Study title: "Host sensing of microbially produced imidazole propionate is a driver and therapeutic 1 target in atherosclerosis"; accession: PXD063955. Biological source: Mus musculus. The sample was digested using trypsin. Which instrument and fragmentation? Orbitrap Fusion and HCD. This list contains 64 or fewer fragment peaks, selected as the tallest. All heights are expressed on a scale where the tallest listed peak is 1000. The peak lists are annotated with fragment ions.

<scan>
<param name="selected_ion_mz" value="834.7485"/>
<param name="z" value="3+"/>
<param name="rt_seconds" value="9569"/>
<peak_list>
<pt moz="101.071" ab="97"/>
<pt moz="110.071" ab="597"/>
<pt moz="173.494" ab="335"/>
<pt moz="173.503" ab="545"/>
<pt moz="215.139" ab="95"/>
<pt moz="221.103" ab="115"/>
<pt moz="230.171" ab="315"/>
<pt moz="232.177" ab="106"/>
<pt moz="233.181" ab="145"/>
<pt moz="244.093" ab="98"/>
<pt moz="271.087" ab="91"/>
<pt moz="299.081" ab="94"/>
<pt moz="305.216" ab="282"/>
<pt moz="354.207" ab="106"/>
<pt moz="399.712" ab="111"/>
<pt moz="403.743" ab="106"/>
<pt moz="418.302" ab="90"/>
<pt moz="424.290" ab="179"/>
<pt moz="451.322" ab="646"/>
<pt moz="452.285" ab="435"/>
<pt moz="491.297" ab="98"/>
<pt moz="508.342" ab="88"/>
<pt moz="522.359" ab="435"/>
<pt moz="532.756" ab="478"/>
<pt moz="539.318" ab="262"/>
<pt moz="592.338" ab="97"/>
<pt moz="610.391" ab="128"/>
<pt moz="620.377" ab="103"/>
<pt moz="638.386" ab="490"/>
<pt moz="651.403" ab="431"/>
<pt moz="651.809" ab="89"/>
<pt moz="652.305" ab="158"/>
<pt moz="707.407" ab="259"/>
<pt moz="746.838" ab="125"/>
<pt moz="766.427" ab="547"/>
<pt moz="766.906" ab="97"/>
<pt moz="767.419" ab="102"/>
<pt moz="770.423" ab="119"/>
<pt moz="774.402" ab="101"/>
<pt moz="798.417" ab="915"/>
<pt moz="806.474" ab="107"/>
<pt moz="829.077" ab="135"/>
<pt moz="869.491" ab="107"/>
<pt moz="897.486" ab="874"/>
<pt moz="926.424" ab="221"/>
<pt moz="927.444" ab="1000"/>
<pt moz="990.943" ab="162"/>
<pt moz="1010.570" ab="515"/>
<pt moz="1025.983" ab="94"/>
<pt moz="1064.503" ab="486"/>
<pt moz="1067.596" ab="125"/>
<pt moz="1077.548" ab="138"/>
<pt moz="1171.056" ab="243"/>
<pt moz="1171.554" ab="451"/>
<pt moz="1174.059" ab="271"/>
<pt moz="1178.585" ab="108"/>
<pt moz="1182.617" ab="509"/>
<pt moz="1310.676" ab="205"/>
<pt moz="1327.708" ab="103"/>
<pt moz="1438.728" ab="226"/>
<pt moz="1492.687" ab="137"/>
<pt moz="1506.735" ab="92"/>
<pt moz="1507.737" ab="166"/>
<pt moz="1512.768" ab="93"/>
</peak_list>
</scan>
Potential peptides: no peptide assigned
Precursor neutral mass: 2501.224 Da